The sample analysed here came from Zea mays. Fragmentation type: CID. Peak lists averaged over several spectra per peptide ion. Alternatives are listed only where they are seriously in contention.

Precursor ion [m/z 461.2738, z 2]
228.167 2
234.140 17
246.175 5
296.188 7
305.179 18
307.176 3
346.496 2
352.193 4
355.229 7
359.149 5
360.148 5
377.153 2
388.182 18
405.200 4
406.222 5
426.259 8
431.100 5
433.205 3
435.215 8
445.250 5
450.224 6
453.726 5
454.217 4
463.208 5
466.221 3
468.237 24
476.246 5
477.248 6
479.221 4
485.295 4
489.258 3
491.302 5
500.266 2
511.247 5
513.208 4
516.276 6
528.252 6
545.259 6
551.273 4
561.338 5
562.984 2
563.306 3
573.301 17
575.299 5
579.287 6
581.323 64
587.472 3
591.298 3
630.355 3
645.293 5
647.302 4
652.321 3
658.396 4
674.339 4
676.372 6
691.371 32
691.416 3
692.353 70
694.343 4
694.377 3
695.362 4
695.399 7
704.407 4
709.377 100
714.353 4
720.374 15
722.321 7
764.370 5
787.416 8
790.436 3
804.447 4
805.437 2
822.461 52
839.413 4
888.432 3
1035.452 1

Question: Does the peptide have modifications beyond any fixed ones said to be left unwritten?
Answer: Negative.

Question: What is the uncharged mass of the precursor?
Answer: 920.533 Da [(m/z − 1.00728) × 2].

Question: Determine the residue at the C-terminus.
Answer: Lysine, symbol K.

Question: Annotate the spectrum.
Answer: 234.140 is y2, 305.179 is y3, 355.229 is internal LQL, 435.215 is internal LYAS, 450.224 is y4-H2O, 468.237 is y4, 476.246 is internal QLYA, 563.306 is y5-H2O, 581.323 is y5, 691.371 is y6-H2O, 692.353 is y6-NH3, 709.377 is y6, 804.447 is y7-H2O, 805.437 is y7-NH3, 822.461 is y7

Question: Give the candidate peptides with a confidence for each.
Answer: VLQLYASK - 99%

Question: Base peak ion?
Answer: That's y6 at m/z 709.377, in other words the last 6 residues (QLYASK), charge 1+.

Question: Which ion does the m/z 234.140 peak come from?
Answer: Peak m/z 234.140 -> y2: the last 2 residues (SK), charge 1+.